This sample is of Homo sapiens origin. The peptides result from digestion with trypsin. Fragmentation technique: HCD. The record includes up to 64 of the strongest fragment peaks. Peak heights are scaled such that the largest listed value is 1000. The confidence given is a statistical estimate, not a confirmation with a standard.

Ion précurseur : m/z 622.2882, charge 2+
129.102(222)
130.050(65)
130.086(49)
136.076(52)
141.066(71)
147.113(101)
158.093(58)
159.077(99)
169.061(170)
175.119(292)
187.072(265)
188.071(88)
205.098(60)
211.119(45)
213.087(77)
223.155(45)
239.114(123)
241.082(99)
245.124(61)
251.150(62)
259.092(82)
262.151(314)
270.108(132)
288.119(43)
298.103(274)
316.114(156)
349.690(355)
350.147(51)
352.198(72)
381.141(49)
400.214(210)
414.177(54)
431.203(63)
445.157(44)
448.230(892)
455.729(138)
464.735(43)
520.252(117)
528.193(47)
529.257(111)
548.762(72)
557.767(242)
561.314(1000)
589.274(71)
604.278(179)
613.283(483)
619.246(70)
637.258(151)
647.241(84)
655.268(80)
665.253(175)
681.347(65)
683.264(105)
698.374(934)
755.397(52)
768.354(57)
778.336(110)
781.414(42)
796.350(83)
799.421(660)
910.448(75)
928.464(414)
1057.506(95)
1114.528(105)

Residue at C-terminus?
R (arginine).

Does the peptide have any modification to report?
Negative.

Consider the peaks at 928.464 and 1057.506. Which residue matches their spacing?
Between the peaks lies a gap of 129.042, matching glutamate (E), for which the residue mass is 129.043.

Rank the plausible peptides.
EGEETHLWSR [0.99]

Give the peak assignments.
158.093 y1-NH3; 159.077 a2; 169.061 b2-H2O; 175.119 y1; 187.072 b2; 211.119 TH-CO internal; 223.155 HL-CO internal; 239.114 TH internal; 241.082 EE-H2O internal; 245.124 y2-NH3; 251.150 HL internal; 259.092 EE internal; 262.151 y2; 288.119 a3; 298.103 b3-H2O; 316.114 b3; 349.690 y5(2+); 352.198 THL internal; 400.214 y6(2+); 431.203 y3-NH3; 445.157 b4; 448.230 y3; 455.729 y7-H2O(2+); 464.735 y7(2+); 520.252 y8-H2O(2+); 528.193 b5-H2O; 529.257 y8(2+); 548.762 y9-H2O(2+); 557.767 y9(2+); 561.314 y4; 613.283 p-H2O(2+); 655.268 a6; 665.253 b6-H2O; 681.347 y5-NH3; 683.264 b6; 698.374 y5; 768.354 a7; 778.336 b7-H2O; 781.414 y6-H2O; 796.350 b7; 799.421 y6; 910.448 y7-H2O; 928.464 y7; 1057.506 y8; 1114.528 y9

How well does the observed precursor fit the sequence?
Taking 622.2887 as the calculated m/z, the error equals -0.9 ppm.

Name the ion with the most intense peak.
The ion y4 accounts for m/z 561.314: the last 4 residues (LWSR), charge 1+.

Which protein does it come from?
Apical endosomal glycoprotein (MAMDC4, Q6UXC1), residues 746 to 755.

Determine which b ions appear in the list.
b2, b3, b4, b6 and b7.